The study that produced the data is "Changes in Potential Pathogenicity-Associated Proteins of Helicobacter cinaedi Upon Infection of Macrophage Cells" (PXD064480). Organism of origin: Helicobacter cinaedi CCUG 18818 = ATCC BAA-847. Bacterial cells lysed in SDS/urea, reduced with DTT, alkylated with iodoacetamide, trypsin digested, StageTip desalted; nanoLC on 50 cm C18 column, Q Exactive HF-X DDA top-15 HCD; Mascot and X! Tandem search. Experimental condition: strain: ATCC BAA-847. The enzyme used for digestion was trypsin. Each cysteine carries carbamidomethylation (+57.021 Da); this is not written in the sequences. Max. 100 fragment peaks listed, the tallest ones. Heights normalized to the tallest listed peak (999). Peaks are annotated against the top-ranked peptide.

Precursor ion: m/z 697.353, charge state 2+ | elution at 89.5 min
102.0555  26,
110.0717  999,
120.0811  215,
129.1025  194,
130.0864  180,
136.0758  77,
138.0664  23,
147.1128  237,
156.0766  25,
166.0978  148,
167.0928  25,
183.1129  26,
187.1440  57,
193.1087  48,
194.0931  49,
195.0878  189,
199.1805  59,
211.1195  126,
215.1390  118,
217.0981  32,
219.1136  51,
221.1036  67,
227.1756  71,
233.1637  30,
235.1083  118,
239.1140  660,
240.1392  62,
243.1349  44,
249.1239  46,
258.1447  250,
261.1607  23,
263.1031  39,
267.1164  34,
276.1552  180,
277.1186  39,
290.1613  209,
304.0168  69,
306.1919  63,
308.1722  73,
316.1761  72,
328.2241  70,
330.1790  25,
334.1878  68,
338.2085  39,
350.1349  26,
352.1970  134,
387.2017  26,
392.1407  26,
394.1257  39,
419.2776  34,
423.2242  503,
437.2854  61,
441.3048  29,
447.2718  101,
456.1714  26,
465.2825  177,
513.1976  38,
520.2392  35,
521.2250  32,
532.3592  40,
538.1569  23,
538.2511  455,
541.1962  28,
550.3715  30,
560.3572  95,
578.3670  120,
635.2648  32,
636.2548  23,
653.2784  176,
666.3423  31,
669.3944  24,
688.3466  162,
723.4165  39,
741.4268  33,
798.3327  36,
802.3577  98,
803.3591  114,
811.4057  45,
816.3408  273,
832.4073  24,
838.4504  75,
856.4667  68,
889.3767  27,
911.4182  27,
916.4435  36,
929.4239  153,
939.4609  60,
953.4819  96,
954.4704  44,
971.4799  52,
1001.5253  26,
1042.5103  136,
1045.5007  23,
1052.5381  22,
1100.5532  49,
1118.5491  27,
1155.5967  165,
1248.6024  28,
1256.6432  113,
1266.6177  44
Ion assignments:
- y(1) +K, 147.1128
- y(2) +E, 276.1552
- y(3) +F, 423.2242
- y(4) +N(+0.98), 538.2511
- y(5) +D, 653.2784
- y(6) +Y, 816.3408
- y(7) +I, 929.4239
- y(8) +L, 1042.5103
- y(9) +L, 1155.5967
- y(10) +T, 1256.6432
- b(2) +HT, 239.1140
- b(3) +L, 352.1970
- b(4) +L, 465.2825
- b(5) +I, 578.3670
- b(6) +Y, 741.4268
- b(8) +DN(+0.98), 971.4799
- b(9) +F, 1118.5491
- y(1)-H2O, 129.1025
- y(1)-NH3, 130.0864
- y(2)-H2O, 258.1447
- y(4)-H2O, 520.2392
- y(4)-NH3, 521.2250
- y(5)-H2O, 635.2648
- y(5)-NH3, 636.2548
- y(6)-H2O, 798.3327
- y(7)-H2O, 911.4182
- b(2)-H2O, 221.1036
- b(3)-H2O, 334.1878
- b(4)-H2O, 447.2718
- b(5)-H2O, 560.3572
- b(6)-H2O, 723.4165
- b(7)-H2O, 838.4504
- b(8)-H2O, 953.4819
- a(2), 211.1195
- a(4), 437.2854
- a(5), 550.3715
- p-H2O(2+), 688.3466
- TL-CO internal, 187.1440
- LL-CO internal, 199.1805
- TL internal, 215.1390
- LL internal, 227.1756
- N(+0.98)F-CO internal, 235.1083
- FE-CO internal, 249.1239
- N(+0.98)F internal, 263.1031
- FE internal, 277.1186
- TLL internal, 328.2241
- YDN(+0.98) internal, 394.1257
- TLLI internal, 441.3048
- YDN(+0.98)F internal, 541.1962
- immonium E, 102.0555
- immonium H, 110.0717
- immonium F, 120.0811
- immonium Y, 136.0758
Best match: HTLLIYDN(+0.98)FEK
Chance of being right: 0.99
Modifications: deamidation on N8
Calculated monoisotopic mass: 1392.6925 Da
Explained intensity: 76%
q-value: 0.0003
Neutral mass: 1392.691 Da
Order taken from the database: none